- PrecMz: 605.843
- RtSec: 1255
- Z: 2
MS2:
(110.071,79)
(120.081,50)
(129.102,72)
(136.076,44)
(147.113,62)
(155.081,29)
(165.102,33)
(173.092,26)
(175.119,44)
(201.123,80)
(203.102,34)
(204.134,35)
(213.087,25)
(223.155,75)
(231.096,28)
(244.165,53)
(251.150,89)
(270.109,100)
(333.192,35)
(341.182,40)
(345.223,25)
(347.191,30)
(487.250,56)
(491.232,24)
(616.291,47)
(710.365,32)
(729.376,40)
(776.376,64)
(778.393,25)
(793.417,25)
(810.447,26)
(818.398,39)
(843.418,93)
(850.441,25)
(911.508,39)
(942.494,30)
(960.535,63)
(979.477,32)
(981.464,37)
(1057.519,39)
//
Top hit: HLTISSQLSPK
Confidence: 90%
Elemental formula: C53H91N15O17
Calculated monoisotopic mass: 1209.6717 Da
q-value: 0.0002
From protein: non-specific serine/threonine protein kinase (MAST4, A0ABI0P3P6)
Taxon: Bos taurus
Observed mass: 1209.671 Da
Marked peaks:
251.150: b2
110.071: imm. H
223.155: a2
129.102: y1-H2O
960.535: y9
147.113: y1
244.165: y2
729.376: y7-NH3

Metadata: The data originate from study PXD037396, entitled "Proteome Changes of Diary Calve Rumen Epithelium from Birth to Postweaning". Species: Bos taurus. Conditions of this sample: strain: Holstein; material: rumen epithelium. The digesting enzyme was trypsin. The measurements used Q Exactive HF as the mass spectrometer and HCD for fragmentation.